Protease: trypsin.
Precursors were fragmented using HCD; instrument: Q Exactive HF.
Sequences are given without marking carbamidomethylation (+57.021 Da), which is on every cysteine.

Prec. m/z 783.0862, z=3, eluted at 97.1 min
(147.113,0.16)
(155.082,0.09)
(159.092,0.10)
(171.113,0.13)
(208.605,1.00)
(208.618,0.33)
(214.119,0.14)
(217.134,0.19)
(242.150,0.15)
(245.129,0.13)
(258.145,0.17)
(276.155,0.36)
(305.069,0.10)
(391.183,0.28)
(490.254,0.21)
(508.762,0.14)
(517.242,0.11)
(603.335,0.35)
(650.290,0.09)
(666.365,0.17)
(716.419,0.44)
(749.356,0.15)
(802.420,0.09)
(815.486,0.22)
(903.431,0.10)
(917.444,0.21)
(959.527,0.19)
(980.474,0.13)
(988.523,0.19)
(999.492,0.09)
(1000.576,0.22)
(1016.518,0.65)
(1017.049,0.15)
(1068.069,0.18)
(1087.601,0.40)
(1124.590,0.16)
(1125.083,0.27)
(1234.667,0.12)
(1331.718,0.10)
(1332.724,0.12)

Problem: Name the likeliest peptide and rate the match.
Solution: VNTN[Deamidated]YRPGLPFSGQVLLVDEK (0.98)

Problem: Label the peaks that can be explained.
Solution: y1 = 147.11; internal PG = 155.08; internal GL = 171.11; b2 = 214.12; internal PF-CO = 217.13; internal PF = 245.13; y2-H2O = 258.15; y2 = 276.16; y3 = 391.18; y4 = 490.25; b9(2+) = 508.76; internal PFSGQ = 517.24; y5 = 603.34; y12(2+) = 666.37; y6 = 716.42; b6 = 749.36; y7 = 815.49; b8 = 903.43; y17(2+) = 959.53; a9 = 988.52; b9-NH3 = 999.49; y9 = 1000.58; b9 = 1016.52; y18(2+) = 1017.05; y10 = 1087.60; y20(2+) = 1124.59; y20(2+) isotope = 1125.08; y11 = 1234.67; y12 = 1331.72; y12 isotope = 1332.72

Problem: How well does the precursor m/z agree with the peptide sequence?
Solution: m/z (calc) = 783.0813; error = +6.3 ppm.

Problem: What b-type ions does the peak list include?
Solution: b2, b6, b8 and b9.